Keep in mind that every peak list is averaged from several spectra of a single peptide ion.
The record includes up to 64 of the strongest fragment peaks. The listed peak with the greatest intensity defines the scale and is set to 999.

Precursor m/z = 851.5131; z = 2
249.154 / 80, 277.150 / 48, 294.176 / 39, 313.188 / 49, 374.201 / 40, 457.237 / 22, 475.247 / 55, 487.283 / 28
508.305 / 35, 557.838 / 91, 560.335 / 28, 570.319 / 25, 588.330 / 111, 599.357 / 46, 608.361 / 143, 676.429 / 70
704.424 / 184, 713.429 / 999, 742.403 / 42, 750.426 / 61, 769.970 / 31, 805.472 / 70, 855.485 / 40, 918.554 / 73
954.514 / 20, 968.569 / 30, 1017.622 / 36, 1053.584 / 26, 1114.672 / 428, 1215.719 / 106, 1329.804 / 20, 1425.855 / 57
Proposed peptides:
1. YIPLTPVLEGFVILK (firm)
Modifications: none; Monoisotopic mass: 1701.0117 Da; Explained intensity: 87%; Cleavages seen: 9 of 14; Order taken from the database: G10-K15
Matched peaks:
m/z 249.154: a2
m/z 277.150: b2
m/z 374.201: b3
m/z 487.283: b4
m/z 508.305: internal PLTPV
m/z 557.838: y10(2+)
m/z 560.335: a5
m/z 570.319: b5-H2O
m/z 588.330: b5
m/z 599.357: y11-H2O(2+)
m/z 608.361: y11(2+)
m/z 676.429: y6
m/z 704.424: y13-H2O(2+)
m/z 713.429: y13(2+)
m/z 769.970: y14(2+)
m/z 805.472: y7
m/z 918.554: y8
m/z 1017.622: y9
m/z 1114.672: y10
m/z 1215.719: y11
m/z 1425.855: y13

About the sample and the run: In terms of species, the sample is from Zea mays. Precursor fragmentation: CID.